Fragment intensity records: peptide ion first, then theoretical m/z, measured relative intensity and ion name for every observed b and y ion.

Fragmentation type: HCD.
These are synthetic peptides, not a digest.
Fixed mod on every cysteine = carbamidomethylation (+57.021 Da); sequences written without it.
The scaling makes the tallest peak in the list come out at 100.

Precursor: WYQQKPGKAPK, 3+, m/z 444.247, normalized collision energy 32
147.113	23	y1
244.166	45	y2
299.190	25	y6++
315.203	18	y3
350.150	12	b2
416.211	6	b6++
444.722	16	b7++
491.296	19	y9++
500.319	7	y5
544.288	16	b9++
572.827	100	y10++
597.372	95	y6
725.467	13	y7
853.525	11	y8

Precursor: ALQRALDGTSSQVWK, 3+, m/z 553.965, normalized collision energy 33
147.113	32	y1
185.128	37	b2
235.148	9	b4++
270.666	6	b5++
324.179	2	y5++
327.208	1	b6++
333.192	100	y2
367.695	2	y6++
384.722	5	b7++
432.261	31	y3
463.756	2	b9++
469.288	26	b4
540.325	43	b5
550.788	2	b11++
560.319	15	y4
647.351	50	y5
653.409	29	b6
674.354	11	y12++
734.383	86	y6
738.384	70	y13++
768.436	45	b7
794.926	8	y14++
825.458	40	b8
835.431	12	y7
892.452	27	y8
926.505	11	b9
1007.479	21	y9
1228.628	1	b12

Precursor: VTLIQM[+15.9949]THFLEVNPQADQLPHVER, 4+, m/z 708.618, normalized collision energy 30
175.119	9	y1
201.123	28	b2
304.162	10	y2
314.207	2	b3
319.174	13	y5++
375.716	2	y6++
403.230	8	y3
430.558	12	y11+++
532.778	6	y9++
540.289	2	y4
596.807	3	y10++
600.826	2	b10++
631.327	2	y16+++
637.342	100	y5
645.333	66	y11++
665.347	7	b11++
702.355	11	y12++
750.426	12	y6
802.394	2	y20+++
878.484	18	y7
993.511	29	y8
1064.548	41	y9
1065.540	25	y18++
1192.607	8	y10
1289.660	13	y11
1329.687	6	b11

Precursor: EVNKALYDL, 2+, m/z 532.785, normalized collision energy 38
132.102	100	y1
229.118	29	b2
247.129	61	y2
343.161	5	b3
409.724	2	b7++
410.192	4	y3
467.237	2	b8++
471.256	9	b4
542.293	26	b5
655.377	11	b6
722.408	3	y6
818.441	3	b7
836.451	5	y7
933.468	2	b8